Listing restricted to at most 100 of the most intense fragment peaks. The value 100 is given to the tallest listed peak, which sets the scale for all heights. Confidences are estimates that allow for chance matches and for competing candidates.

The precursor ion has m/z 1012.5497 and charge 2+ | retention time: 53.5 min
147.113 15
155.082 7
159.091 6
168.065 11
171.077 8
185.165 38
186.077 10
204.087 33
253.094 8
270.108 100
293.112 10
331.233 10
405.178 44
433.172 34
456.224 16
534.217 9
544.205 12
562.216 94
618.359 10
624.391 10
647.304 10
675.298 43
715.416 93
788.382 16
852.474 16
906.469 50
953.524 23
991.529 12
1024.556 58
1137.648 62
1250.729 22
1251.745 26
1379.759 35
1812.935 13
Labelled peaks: 147.113: y1; 155.082: internal-PG; 159.091: immonium W; 185.165: a2; 270.108: internal-PGD; 293.112: internal-YE; 331.233: y3; 433.172: internal-PGDY; 456.224: internal-PTWA; 562.216: internal-PGDYE; 618.359: y5; 675.298: internal-PGDYEI; 715.416: y6; 852.474: y7; 906.469: y16++; 953.524: y8; 1024.556: y9; 1137.648: y10; 1250.729: y11; 1379.759: y12
Interpretation: VLPGDYEILATHPTWALK, 0.99
Chemical formula: C96H146N22O26
Explained intensity: 77%
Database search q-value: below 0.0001
Source protein: BOS complex subunit NOMO1 (Nomo1, Q6GQT9)
Location: 168-185
Species: Mus musculus
Observed mass: 2023.085 Da

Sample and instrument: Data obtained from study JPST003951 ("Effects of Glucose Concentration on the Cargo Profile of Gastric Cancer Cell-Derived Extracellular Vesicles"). The analysed material came from Mus musculus. Experimental condition: strain: GAN-KP gastric cancer cells; material: extracellular vesicles from conditioned medium. Enzymatic digestion was performed using trypsin. Instrument of acquisition: Q Exactive.